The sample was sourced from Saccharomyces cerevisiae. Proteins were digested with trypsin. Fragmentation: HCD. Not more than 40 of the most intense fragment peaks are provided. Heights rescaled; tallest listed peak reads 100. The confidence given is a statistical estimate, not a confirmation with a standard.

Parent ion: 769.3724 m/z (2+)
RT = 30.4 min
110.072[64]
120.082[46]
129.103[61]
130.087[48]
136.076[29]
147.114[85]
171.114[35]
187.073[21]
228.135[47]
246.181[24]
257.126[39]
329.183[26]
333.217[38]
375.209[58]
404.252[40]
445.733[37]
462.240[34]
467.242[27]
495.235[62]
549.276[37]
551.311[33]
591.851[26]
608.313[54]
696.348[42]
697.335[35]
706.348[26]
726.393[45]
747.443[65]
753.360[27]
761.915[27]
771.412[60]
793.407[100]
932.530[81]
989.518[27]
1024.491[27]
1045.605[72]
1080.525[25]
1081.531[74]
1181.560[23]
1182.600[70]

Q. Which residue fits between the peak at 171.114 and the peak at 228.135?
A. Measured gap 57.021 versus residue mass 57.021: a match to glycine (G).

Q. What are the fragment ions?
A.
120.082	F immonium
129.103	y1-H2O+
130.087	y1-NH3+
147.114	y1+
171.114	b2+
228.135	b3+
257.126	internal GAQ
375.209	y3+
462.240	y4+
549.276	y5+
696.348	y6+
1080.525	y10+
1181.560	y11+

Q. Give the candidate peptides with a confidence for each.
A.
#1 LGGETGAQQFSSPMK	confident

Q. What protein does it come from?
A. Mitochondrial inner membrane protein OXA1 (OXA1, P39952), residues 263 to 277.

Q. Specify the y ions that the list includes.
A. y1, y3, y4, y5, y6, y10 and y11.

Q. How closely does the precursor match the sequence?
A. From the calculated m/z, 769.3694, an error of +3.9 ppm follows.

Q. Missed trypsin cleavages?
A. There are none.